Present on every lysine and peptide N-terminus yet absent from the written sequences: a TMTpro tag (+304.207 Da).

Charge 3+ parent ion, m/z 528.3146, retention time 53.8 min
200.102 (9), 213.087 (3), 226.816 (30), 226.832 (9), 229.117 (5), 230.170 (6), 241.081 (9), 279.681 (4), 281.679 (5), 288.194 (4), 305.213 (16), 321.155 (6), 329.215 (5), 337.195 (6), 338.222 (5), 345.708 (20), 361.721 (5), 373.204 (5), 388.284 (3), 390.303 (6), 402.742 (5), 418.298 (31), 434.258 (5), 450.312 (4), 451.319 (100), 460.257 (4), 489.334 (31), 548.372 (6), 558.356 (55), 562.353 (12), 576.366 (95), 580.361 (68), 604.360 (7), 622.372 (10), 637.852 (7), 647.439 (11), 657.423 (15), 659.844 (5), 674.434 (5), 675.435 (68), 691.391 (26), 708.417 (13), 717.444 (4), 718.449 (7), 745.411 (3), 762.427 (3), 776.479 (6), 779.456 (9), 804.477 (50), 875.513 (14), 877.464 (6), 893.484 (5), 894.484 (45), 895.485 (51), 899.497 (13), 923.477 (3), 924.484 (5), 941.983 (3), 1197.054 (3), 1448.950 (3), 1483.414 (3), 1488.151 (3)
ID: IASVEAQEK [99%]
Theoretical neutral mass: 1581.9223 Da; Mass error: -0.2 ppm; Cleavages seen: 8 of 8; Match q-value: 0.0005; Organism: Bdellovibrio bacteriovorus; Residues whose order the peaks leave open: none
Assigned peaks:
int(AQ) 200.102
int(VE) 229.117
y2-H2O^2 281.679
whole tag 305.213
y3-H2O^2 345.708
a1 390.303
b1 418.298
y1 451.319
b2 489.334
a3 548.372
b3-H2O 558.356
y2-H2O 562.353
b3 576.366
y2 580.361
a4 647.439
b4-H2O 657.423
b4 675.435
y3-NH3 691.391
y3 708.417
y4-NH3 762.427
a5 776.479
y4 779.456
b5 804.477
b6 875.513

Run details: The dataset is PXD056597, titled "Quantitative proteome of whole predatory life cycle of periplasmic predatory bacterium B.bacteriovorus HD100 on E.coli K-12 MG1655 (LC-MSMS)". The specimen is from Bdellovibrio bacteriovorus HD100. Recorded for this sample: strain: HD100 and K-12 MG1655; material: cell pellet; genotype: wild type; medium: Ca/HEPES buffer. Protein cleavage by trypsin. MS/MS acquired on Orbitrap Fusion Lumos.